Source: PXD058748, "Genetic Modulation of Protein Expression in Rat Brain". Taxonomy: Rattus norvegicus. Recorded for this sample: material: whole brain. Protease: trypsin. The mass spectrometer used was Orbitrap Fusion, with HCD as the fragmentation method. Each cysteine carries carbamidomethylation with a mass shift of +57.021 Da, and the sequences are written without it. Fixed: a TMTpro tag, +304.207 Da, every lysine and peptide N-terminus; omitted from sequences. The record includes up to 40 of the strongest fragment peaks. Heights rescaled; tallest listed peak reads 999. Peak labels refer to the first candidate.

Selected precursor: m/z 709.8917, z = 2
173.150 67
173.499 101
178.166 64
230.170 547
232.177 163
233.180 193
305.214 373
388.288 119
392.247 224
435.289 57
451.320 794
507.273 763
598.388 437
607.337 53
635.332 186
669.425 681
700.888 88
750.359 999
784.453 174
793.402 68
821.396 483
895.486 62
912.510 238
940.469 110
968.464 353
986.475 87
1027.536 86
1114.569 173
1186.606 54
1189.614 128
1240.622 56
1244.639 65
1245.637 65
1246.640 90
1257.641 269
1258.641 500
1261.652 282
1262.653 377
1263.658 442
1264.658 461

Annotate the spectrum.
305.214	cleaved tag
392.247	b1
451.320	y1
507.273	b2
598.388	y2
607.337	a3
635.332	b3
669.425	y3
700.888	precursor-H2O(2+)
750.359	b4
784.453	y4
793.402	a5
821.396	b5
895.486	y5-NH3
912.510	y5
940.469	a6
968.464	b6
1027.536	y6

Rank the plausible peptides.
* SDQDAFK (high, 99%)